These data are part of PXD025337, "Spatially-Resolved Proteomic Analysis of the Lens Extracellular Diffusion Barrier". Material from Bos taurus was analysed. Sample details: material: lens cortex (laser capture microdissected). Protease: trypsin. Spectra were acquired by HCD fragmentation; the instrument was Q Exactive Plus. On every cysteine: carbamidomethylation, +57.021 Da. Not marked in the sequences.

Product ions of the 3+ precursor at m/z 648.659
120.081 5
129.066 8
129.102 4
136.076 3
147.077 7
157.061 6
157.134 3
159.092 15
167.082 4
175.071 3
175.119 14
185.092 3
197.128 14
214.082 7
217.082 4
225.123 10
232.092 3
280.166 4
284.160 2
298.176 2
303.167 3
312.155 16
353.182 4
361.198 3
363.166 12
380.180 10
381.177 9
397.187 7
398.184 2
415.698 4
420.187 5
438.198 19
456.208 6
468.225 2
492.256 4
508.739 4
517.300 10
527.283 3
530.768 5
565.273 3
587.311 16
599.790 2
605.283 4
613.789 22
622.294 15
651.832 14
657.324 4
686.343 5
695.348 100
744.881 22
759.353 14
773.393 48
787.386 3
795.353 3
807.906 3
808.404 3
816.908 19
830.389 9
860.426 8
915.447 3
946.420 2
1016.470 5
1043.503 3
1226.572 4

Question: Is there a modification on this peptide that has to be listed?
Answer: Yes: cyclisation to pyroglutamate on the N-terminus.

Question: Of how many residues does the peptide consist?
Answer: Residues: 17.

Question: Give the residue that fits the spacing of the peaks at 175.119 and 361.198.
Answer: The two peaks differ by 186.079; this matches tryptophan (W), residue mass 186.079.

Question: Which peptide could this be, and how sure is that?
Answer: (pyro)-QLSSGVSEIQQTADRWR
Conf.: very strong

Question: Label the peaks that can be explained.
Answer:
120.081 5 unknown
129.066 8 unknown
129.102 4 unknown
136.076 3 unknown
147.077 7 internal SS-CO
157.061 6 internal SS-H2O
157.134 3 unknown
159.092 15 W immonium
167.082 4 unknown
175.071 3 internal SS
175.119 14 y1
185.092 3 unknown
197.128 14 a2
214.082 7 internal SSG-H2O
217.082 4 internal SE
225.123 10 b2
232.092 3 internal SSG
280.166 4 unknown
284.160 2 a3
298.176 2 unknown
303.167 3 unknown
312.155 16 b3
353.182 4 unknown
361.198 3 y2
363.166 12 unknown
380.180 10 unknown
381.177 9 b4-H2O
397.187 7 unknown
398.184 2 unknown
415.698 4 unknown
420.187 5 unknown
438.198 19 b5-H2O
456.208 6 b5
468.225 2 unknown
492.256 4 unknown
508.739 4 unknown
517.300 10 y3
527.283 3 unknown
530.768 5 y8++
565.273 3 unknown
587.311 16 y9++
599.790 2 unknown
605.283 4 unknown
613.789 22 unknown
622.294 15 unknown
651.832 14 y10++
657.324 4 unknown
686.343 5 y5-NH3
695.348 100 y11++
744.881 22 y12++
759.353 14 unknown
773.393 48 y13++
787.386 3 y6-NH3
795.353 3 unknown
807.906 3 y14-H2O++
808.404 3 y14-H2O++ isotope
816.908 19 y14++
830.389 9 unknown
860.426 8 y15++
915.447 3 y7-NH3
946.420 2 unknown
1016.470 5 unknown
1043.503 3 y8-NH3
1226.572 4 unknown

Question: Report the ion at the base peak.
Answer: Ion: y11++. m/z: 695.348. Corresponds to the last 11 residues (SEIQQTADRWR), charge 2+.

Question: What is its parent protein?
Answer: Heat shock protein beta-1 (HSPB1, Q3T149), residues 76 to 92.

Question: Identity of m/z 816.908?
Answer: Identity of m/z 816.908: y14++ - the last 14 residues (SGVSEIQQTADRWR), charge 2+.